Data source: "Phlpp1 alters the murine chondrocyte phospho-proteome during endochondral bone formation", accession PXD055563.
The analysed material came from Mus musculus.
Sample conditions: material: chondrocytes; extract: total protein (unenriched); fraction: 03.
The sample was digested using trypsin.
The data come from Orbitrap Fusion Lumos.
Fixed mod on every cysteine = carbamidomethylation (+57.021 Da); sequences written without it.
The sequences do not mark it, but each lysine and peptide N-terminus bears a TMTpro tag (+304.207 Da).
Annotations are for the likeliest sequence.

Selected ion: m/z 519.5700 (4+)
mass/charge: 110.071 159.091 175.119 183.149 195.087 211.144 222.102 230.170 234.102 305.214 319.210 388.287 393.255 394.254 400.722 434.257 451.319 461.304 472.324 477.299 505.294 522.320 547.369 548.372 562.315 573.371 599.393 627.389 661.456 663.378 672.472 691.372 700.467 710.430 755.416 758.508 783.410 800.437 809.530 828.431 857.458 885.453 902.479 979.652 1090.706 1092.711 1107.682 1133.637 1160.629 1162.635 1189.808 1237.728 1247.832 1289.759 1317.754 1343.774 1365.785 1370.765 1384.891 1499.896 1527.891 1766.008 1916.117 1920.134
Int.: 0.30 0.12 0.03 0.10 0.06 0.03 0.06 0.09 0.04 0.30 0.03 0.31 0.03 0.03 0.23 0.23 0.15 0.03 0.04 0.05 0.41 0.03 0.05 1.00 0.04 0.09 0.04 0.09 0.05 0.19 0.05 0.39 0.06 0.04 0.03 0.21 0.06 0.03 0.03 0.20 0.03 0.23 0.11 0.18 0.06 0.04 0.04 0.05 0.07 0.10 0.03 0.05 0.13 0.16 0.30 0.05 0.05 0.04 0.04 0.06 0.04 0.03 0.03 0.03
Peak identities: 451.319: y1 +K, 548.372: y2 +P, 661.456: y3 +L, 758.508: y4 +P, 1247.832: y6 +GK, 1384.891: y7 +H, 434.257: b1 +E, 505.294: b2 +A, 691.372: b3 +W, 828.431: b4 +H, 885.453: b5 +G, 1317.754: b6 +K, 1527.891: b8 +PL, 477.299: a2, 663.378: a3, 800.437: a4, 857.458: a5, 1289.759: a6, 1499.896: a8, 183.149: int PL-CO, 195.087: int HG, 211.144: int PL, 627.389: int HGK, 700.467: int GKPL, 110.071: Imm-H, 159.091: Imm-W, 305.214: cleaved tag
Possible sequences:
- EAWHGKPLPK - 99%
Modified residues: only the fixed ones
Calculated mass: 2074.2509 Da
Precursor mass error: -0.0 ppm
Bonds covered: 9 of 9
Source protein: Transketolase (Tkt, P40142)
Position in protein: 255-264
Measured neutral mass: 2074.251 Da
Looks chimeric with: KLEEEQHTLLAR, charge 4, m/z 519.56; its peaks: 175.119: y1, 472.324: y4, 573.371: y5, 710.430: y6, 1237.728: b5, 1365.785: b6